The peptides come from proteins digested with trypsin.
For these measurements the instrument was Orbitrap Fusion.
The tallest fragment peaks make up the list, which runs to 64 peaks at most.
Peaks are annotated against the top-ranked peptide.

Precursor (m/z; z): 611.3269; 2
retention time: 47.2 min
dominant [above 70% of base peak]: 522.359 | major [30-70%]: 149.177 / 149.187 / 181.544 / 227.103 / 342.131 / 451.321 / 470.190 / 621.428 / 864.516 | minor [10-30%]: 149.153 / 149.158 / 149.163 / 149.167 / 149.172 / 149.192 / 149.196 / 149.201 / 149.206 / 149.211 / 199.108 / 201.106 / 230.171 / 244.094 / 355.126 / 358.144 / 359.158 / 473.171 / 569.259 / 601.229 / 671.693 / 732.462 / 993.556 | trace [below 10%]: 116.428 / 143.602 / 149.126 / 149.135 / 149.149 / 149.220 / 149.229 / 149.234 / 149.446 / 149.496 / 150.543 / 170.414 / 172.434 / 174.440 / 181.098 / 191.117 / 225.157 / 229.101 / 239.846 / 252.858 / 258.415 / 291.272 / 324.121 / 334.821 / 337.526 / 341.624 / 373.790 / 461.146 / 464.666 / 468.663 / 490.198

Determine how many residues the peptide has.
Length: 8 residues.

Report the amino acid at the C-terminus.
Lysine, K.

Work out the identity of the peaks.
a2 201.106; b2 229.101; int PED-H2O 324.121; int PED 342.131; b3 358.144; y1 451.321; int PEDQ 470.190; b4 473.171; y2 522.359; int PEDQV 569.259; b5 601.229; y3 621.428; y4-NH3 732.462; y5 864.516; y6 993.556

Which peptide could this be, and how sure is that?
MPEDQVAK[+304.2071]
Confidence: very high, 98%
Other possibilities: none close

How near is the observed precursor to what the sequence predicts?
The calculated m/z comes out at 611.3271, for an error of -0.3 ppm.